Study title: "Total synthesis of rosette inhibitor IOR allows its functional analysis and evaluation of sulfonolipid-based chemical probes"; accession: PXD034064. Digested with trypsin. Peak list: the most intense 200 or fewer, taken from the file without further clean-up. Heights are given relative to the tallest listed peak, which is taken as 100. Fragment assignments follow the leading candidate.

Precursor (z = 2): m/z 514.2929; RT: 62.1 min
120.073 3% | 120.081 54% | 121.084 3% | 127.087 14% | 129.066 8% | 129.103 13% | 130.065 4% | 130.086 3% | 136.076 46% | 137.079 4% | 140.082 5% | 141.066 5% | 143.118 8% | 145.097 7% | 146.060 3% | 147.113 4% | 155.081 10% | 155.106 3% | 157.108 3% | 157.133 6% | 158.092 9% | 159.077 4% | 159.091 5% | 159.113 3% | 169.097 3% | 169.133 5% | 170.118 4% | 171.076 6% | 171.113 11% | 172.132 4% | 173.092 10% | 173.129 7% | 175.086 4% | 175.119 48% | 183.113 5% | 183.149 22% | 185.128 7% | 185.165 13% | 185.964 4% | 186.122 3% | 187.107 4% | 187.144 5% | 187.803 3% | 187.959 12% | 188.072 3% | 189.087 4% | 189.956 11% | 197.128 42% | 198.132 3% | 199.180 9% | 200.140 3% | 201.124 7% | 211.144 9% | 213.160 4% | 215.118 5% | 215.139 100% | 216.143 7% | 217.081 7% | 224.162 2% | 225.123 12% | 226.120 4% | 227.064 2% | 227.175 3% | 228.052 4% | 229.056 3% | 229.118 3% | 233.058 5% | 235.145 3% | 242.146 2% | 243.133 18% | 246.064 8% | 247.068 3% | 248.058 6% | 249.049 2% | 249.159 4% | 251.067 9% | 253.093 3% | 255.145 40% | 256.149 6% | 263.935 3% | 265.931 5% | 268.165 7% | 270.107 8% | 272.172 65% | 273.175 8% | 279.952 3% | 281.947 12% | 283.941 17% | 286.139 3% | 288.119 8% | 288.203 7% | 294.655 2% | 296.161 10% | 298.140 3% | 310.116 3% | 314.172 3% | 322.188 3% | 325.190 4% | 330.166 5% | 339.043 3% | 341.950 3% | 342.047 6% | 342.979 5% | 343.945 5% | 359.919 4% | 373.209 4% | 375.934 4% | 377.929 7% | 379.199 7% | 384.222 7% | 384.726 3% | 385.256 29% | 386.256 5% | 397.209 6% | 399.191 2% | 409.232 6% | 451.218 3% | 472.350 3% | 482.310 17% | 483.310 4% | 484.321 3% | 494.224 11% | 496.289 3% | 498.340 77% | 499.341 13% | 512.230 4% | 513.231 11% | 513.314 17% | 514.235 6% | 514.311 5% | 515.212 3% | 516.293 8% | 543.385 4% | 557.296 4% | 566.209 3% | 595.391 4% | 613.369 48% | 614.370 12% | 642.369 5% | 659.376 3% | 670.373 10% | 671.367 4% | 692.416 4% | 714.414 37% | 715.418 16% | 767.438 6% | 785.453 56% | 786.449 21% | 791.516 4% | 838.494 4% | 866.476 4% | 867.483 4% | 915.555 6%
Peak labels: internal-AT-CO 145.097; internal-AT-H2O 155.081; y1-H2O 157.108; internal-LA-CO 157.133; y1-NH3 158.092; internal-AT 173.092; y1 175.119; internal-LP-CO 183.149; internal-LA 185.128; internal-TD-CO 189.087; internal-LL-CO 199.180; internal-DL-CO 201.124; internal-LP 211.144; a2 215.139; a2 13C 216.143; internal-TD 217.081; b2-H2O 225.123; internal-LL 227.175; internal-DL 229.118; b2 243.133; y2-NH3 255.145; y2-NH3 13C 256.149; internal-ATD-H2O 270.107; y2 272.172; y2 13C 273.175; internal-ATD 288.119; b3-H2O 296.161; b3 314.172; internal-TDL 330.166; y7-H2O^2 384.222; y7-H2O^2 13C 384.726; y3 385.256; y3 13C 386.256; b4-H2O 397.209; y4 498.340; y4 13C 499.341; b5-H2O 512.230; y5 613.369; y5 13C 614.370; y6 714.414; y6 13C 715.418; y7-H2O 767.438; y7 785.453; y7 13C 786.449
First choice: ELATDLLPR 99%
Mods: none | Elemental formula: C45H78N12O15 | Calculated mass: 1026.5710 Da | Precursor error: +0.3 ppm | Intensity explained: 53% | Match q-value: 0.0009 | From protein: Glutathione S-transferase (PTSG_03958, F2U7D3) | Position in protein: 146-154 | Species: Salpingoeca rosetta | Order not fixed by the main ion series: E1-L2